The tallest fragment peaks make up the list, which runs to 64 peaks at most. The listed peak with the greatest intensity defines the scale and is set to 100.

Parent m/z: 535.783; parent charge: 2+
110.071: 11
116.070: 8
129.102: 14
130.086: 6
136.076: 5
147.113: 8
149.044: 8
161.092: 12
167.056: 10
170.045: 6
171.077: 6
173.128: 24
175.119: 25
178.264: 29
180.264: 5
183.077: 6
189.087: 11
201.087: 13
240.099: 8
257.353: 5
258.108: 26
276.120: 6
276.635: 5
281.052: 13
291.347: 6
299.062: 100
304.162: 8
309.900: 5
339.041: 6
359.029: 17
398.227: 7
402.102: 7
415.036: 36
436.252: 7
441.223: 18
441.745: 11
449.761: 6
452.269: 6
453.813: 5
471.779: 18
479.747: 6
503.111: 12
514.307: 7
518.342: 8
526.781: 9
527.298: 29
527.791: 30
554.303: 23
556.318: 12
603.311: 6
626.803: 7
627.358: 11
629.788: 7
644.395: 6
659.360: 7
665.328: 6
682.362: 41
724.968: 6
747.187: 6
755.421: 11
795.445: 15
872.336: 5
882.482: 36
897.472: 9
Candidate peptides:
1. STSIQIHER (medium)
2. STSLQIHER (very low)
These differ only by I and L, which have the same mass.
Measured neutral mass: 1069.551 Da
Labelled peaks (best match): 110.071 imm H; 161.092 a2; 171.077 b2-H2O; 175.119 y1; 189.087 b2; 258.108 b3-H2O; 276.120 b3; 304.162 y2; 398.227 y6++; 441.223 y3; 441.745 y7++; 526.781 precursor-H2O++; 554.303 y4; 665.328 y5-NH3; 682.362 y5; 795.445 y6; 882.482 y7

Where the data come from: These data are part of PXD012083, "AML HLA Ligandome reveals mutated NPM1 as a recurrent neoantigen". Origin (species): Homo sapiens. The samples were not digested with a protease. How were the ions fragmented? By HCD.